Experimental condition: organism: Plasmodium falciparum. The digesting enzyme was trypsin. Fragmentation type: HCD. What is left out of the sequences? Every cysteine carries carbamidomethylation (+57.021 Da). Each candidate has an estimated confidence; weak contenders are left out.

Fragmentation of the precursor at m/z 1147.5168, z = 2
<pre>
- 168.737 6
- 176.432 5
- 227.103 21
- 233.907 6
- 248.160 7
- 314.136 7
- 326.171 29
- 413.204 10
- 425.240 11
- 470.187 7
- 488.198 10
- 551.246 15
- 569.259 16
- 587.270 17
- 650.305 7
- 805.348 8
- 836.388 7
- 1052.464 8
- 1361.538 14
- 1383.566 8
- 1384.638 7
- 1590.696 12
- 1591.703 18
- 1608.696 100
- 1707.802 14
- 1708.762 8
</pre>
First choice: SSSPEVVPQETTSENGSSQDTK
Estimated probability: 90%
Lower-ranked matches: none in contention
Calculated mass: 2293.0194 Da | Error: -0.1 ppm | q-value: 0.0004 | Precursor neutral mass: 2293.019 Da
Ions assigned:
m/z 248.160: y2
m/z 836.388: y8
m/z 1052.464: y10
m/z 1383.566: y13
m/z 1608.696: y15
m/z 488.198: b5
m/z 587.270: b6
m/z 1590.696: y15-H2O
m/z 1591.703: y15-NH3
m/z 470.187: b5-H2O
m/z 569.259: b6-H2O
m/z 227.103: int. PE
m/z 314.136: int. SPE
m/z 326.171: int. PEV
m/z 413.204: int. SPEV
m/z 425.240: int. PEVV